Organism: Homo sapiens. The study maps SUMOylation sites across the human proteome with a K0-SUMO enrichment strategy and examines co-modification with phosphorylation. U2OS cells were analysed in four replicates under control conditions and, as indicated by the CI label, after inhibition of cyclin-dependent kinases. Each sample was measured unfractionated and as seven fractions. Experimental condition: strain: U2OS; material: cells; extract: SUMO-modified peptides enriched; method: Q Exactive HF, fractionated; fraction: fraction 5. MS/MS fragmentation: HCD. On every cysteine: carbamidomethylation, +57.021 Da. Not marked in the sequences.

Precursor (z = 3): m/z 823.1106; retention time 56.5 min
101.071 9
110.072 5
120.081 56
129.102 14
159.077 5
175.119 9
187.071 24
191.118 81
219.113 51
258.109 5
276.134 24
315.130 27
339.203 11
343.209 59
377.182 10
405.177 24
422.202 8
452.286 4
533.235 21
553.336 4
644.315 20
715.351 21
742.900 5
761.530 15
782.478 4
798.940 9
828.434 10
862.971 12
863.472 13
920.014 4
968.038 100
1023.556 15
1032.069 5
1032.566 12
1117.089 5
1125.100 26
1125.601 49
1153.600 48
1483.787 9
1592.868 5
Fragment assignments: 175.119 y1 +R; 343.209 y3 +PA; 644.315 y5 +WD; 715.351 y6 +A; 828.434 y7 +L; 1153.600 y10 +PDL; 1483.787 y13 +TTK; 798.940 y14++ +L; 862.971 y15++ +Q; 968.038 y17++ +PL; 1032.069 y18++ +Q; 1125.100 y20++ +GE; 219.113 b2 +AF; 276.134 b3 +G; 405.177 b4 +E; 533.235 b5 +Q; 1023.556 y18-NH3++; 191.118 a2; 377.182 a4; 159.077 int. GE-CO; 187.071 int. GE; 258.109 int. EQ; 315.130 int. GEQ; 339.203 int. QPL; 452.286 int. PLQL; 553.336 int. PLQLT; 101.071 imm. Q; 120.081 imm. F; 863.472 y15++ isotope; 1125.601 y20++ isotope
Proposed peptides:
  AFGEQPLQLTTKPDLLAWDPAR (confident, 99%)
Theoretical neutral mass: 2466.2907 Da | Share of listed intensity explained: 91% | Cleavages seen: 13 of 21 | Source protein: E3 SUMO-protein ligase CBX4 (CBX4, O00257) | Location: 354-375 | Organism: Homo sapiens | Order not fixed by the main ion series: A1-F2, P6-L7, T10-K12, P13-L15, W18-D19, P20-A21